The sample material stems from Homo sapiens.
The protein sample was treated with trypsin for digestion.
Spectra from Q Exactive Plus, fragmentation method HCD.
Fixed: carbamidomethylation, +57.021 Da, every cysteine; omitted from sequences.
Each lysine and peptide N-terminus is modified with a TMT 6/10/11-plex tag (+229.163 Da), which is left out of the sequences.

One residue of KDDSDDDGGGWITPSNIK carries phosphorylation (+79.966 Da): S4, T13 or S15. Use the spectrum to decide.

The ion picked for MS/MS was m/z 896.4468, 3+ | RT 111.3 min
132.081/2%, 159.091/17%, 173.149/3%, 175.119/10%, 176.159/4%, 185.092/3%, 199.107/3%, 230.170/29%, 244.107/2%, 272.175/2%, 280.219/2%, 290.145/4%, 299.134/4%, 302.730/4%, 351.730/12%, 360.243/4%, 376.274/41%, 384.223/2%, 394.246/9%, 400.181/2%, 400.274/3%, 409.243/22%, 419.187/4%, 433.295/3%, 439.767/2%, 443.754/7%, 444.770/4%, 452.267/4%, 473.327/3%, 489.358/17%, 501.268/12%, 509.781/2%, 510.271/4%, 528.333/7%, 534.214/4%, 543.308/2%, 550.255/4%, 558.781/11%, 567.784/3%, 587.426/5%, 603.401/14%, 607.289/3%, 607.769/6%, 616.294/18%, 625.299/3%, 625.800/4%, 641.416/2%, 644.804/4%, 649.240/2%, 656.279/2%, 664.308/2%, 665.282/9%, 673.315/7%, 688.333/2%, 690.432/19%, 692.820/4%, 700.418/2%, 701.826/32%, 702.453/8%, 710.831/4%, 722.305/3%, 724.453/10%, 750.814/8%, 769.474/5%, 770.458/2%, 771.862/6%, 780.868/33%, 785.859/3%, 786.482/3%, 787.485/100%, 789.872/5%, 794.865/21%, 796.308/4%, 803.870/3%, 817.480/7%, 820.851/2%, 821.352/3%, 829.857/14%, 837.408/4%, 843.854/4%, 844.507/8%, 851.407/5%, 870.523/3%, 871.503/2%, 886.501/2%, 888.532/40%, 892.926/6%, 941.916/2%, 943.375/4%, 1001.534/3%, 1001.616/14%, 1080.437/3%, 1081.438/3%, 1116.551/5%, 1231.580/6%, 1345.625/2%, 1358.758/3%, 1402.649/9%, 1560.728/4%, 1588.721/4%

The site is S4: KDDS[Phospho]DDDGGGWITPSNIK. Evidence: b7++ at 665.282, y6+ at 888.532 and y7+ at 1001.616. Fits S4. Does not fit T13. The assignment to S4 agrees with y4+ at 690.432, y5+ at 787.485 and y6+ at 888.532, while the assignment to S15 does not.

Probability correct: 99%
Assignments:
159.091: imm(W)
185.092: internal PS
199.107: internal TP
230.170: cleaved tag
244.107: internal GW
299.134: internal PSN
351.730: b2++
376.274: y1+
394.246: y5++
400.181: internal TPSN
409.243: b3++
443.754: b4-H3PO4++
444.770: y6++
489.358: y2+
501.268: b5-H3PO4++
550.255: b5++
558.781: b6-H3PO4++
587.426: b1+
603.401: y3+
607.769: b6++
616.294: b7-H3PO4++
644.804: b8-H3PO4++
656.279: b7-H2O++
665.282: b7++
673.315: b9-H3PO4++
690.432: y4+
701.826: b10-H3PO4++
702.453: b2+
722.305: b9++
750.814: b10++
769.474: y5-H2O+
770.458: y5-NH3+
787.485: y5+
794.865: b11-H3PO4++
817.480: b3+
843.854: b11++
851.407: b12-H3PO4++
870.523: y6-H2O+
871.503: y6-NH3+
886.501: b4-H3PO4+
888.532: y6+
941.916: b13-H2O++
1001.534: b5-H3PO4+
1001.616: y7+
1116.551: b6-H3PO4+
1231.580: b7-H3PO4+
1345.625: b9-H3PO4+
1358.758: y11+
1402.649: b10-H3PO4+
1588.721: b11-H3PO4+